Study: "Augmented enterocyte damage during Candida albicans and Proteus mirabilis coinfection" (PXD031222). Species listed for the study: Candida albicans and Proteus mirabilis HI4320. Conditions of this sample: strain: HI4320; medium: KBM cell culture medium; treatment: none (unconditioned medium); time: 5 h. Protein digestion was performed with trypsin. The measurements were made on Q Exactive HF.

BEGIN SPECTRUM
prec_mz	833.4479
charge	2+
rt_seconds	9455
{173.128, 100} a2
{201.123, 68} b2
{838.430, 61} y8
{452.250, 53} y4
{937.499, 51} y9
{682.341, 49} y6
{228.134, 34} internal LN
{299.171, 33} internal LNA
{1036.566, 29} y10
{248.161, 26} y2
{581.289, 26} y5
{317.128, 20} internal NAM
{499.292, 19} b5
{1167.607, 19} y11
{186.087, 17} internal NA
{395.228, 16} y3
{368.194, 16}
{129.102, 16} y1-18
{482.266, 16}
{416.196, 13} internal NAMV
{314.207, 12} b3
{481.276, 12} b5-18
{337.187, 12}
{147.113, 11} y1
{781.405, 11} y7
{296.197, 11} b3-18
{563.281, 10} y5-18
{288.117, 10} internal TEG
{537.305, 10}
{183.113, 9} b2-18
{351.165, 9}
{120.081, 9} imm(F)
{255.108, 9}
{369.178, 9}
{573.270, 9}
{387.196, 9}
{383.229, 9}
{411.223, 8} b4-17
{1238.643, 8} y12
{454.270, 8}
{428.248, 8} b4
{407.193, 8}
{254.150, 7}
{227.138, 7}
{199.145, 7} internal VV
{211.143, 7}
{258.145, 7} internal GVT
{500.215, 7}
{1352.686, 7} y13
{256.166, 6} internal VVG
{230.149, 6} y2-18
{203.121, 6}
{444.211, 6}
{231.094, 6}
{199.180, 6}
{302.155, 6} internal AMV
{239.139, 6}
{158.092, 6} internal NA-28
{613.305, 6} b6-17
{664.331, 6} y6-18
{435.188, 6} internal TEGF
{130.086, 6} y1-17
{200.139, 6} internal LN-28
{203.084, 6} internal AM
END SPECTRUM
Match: SLLNAMVVGVTEGFTK (99%)
Modifications: none
Molecular formula: C74H124N18O23S
Matched intensity: 82%
Bonds covered: 14 of 15
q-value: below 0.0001
Protein: Large ribosomal subunit protein uL6 (rplF, B4F1J9)
Organism: Proteus mirabilis
Order not fixed by the main ion series: S1-L2